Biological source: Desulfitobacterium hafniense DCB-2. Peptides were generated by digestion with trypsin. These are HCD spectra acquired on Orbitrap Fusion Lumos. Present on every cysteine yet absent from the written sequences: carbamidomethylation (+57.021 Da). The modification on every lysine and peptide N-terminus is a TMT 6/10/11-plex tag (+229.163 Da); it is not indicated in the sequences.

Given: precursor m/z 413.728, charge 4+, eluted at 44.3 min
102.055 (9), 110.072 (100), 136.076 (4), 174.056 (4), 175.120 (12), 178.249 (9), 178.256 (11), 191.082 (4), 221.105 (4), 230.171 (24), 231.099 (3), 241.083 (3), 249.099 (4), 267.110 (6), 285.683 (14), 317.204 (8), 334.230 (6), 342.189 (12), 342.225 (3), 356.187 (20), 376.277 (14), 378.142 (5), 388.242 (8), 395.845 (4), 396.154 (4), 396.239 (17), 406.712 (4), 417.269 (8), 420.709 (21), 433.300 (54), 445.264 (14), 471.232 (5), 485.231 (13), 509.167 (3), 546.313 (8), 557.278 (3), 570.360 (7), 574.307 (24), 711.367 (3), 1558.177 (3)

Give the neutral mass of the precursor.
Taking the proton mass 1.00728 off the m/z and then multiplying by 4 gives 1650.883 Da.

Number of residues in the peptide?
Residues: 10.

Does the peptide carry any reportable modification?
No, there is none to report.

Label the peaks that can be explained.
mz,ion
376.277,y1
433.300,y2
570.360,y3
285.683,y3^2
342.225,y4^2
317.204,b1
445.264,b2
574.307,b3
711.367,b4
356.187,b4^2
420.709,b5^2
485.231,b6^2
557.278,b3-NH3
417.269,a2
546.313,a3
249.099,internal EH-H2O
267.110,internal EH
378.142,internal EHE-H2O
396.154,internal EHE
102.055,Imm-E
110.072,Imm-H
230.171,intact tag

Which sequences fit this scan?
#1 SQEHEELHGK 99%

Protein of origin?
ABC transporter related (Dhaf_2470, B8FU84), residues 386 to 395.

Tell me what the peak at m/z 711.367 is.
Peak m/z 711.367 -> b4: the first 4 residues (SQEH), charge 1+.

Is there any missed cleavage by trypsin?
No missed cleavages.